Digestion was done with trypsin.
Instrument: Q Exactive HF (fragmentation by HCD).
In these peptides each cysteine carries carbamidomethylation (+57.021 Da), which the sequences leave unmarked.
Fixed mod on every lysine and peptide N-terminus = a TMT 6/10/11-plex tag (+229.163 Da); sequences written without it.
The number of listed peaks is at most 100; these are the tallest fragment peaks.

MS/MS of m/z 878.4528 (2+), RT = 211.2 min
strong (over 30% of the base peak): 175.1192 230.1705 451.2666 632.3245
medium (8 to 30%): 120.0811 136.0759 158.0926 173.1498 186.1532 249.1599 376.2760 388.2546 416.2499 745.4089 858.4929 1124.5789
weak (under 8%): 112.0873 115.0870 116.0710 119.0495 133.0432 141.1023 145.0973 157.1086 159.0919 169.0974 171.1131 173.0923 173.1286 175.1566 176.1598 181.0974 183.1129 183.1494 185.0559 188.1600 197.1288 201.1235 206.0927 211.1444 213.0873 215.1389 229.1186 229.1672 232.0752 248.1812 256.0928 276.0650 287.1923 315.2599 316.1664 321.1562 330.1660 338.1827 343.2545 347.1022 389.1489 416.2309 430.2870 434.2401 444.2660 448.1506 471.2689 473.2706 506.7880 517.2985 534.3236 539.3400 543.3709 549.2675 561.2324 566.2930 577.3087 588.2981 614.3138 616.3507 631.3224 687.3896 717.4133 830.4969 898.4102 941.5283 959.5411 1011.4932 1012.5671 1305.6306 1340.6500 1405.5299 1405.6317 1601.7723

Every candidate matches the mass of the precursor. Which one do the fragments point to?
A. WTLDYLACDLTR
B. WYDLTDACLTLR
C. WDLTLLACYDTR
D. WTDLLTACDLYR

Answer: D (WTDLLTACDLYR). Matches (b and y ions) = 6 for A, 3 for B, 7 for C and 15 for D.

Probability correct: 99%
Annotated peaks: 112.0873 (imm. R-NH3); 133.0432 (imm. C(cam)); 136.0759 (imm. Y); 145.0973 (int(TA-CO)); 157.1086 (y1-H2O+); 158.0926 (y1-NH3+); 159.0919 (imm. W); 173.0923 (int(TA)); 175.1192 (y1+); 197.1288 (int(LT-H2O)); 201.1235 (int(DL-CO)); 215.1389 (int(LT)); 229.1186 (int(DL)); 230.1705 (intact tag); 232.0752 (int(AC)); 276.0650 (int(CD)); 321.1562 (y2-NH3+); 330.1660 (int(TDL)); 338.1827 (y2+); 347.1022 (int(ACD)); 388.2546 (a1+); 389.1489 (int(CDL)); 416.2499 (b1+); 434.2401 (y3-NH3+); 448.1506 (int(TACD)); 451.2666 (y3+); 517.2985 (b2+); 549.2675 (y4-NH3+); 566.2930 (y4+); 614.3138 (b3-H2O+); 632.3245 (b3+); 717.4133 (a4+); 745.4089 (b4+); 830.4969 (a5+); 858.4929 (b5+); 898.4102 (y7+); 941.5283 (b6-H2O+); 959.5411 (b6+); 1011.4932 (y8+); 1012.5671 (b7-H2O+); 1124.5789 (y9+); 1305.6306 (b9+); 1340.6500 (y11+)